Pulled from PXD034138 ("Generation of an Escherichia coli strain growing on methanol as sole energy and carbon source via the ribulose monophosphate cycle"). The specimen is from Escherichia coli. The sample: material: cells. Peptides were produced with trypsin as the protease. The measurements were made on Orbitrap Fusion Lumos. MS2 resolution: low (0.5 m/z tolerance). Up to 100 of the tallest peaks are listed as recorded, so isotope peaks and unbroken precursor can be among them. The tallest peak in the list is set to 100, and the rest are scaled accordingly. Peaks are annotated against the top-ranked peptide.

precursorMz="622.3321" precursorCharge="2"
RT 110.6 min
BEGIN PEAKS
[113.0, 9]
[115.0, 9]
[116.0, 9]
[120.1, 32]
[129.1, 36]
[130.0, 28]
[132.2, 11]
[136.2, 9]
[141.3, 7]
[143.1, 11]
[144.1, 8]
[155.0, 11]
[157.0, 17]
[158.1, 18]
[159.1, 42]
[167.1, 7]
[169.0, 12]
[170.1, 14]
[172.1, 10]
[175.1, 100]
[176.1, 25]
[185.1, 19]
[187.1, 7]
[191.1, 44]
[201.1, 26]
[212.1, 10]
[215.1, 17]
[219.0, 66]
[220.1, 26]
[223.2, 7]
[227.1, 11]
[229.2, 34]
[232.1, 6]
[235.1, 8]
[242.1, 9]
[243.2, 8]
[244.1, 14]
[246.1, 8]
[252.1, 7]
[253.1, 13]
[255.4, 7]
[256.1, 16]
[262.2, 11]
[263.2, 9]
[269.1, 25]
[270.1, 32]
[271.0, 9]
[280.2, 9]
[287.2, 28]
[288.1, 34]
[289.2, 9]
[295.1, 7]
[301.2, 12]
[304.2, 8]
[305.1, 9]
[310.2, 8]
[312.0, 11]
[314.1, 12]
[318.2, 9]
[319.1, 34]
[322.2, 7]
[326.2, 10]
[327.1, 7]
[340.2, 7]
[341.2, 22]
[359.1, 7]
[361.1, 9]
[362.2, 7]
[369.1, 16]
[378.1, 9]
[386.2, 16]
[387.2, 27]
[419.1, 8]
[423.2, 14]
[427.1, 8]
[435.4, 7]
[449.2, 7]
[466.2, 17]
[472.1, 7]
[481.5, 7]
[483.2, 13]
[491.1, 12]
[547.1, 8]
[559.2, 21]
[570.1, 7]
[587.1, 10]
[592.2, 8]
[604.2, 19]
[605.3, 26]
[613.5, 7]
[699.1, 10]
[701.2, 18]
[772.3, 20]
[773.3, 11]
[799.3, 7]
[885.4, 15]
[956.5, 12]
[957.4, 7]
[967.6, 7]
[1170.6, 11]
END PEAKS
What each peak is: y1 +R = 175.1, y4 +GGP = 386.2, y5 +P = 483.2, y7 +AF = 701.2, y8 +A = 772.3, y9 +L = 885.4, y10 +A = 956.5, b2 +WT = 288.1, b3 +A = 359.1, b4 +L = 472.1, y1-H2O = 157.0, y1-NH3 = 158.1, y4-NH3 = 369.1, y5-NH3 = 466.2, b2-H2O = 270.1, b3-H2O = 341.2, Imm-F = 120.1, y8 M+1 = 773.3, y10 M+1 = 957.4
ID: WTALAAFPGGPR (99%)
Modified residues: none; Elemental formula: C59H86N16O14; Calculated monoisotopic mass: 1242.6509 Da; Share of listed intensity explained: 27%; Cleavages seen: 7 of 11; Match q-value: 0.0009; Source protein: N-acetylneuraminate epimerase (nanM, Q8X554)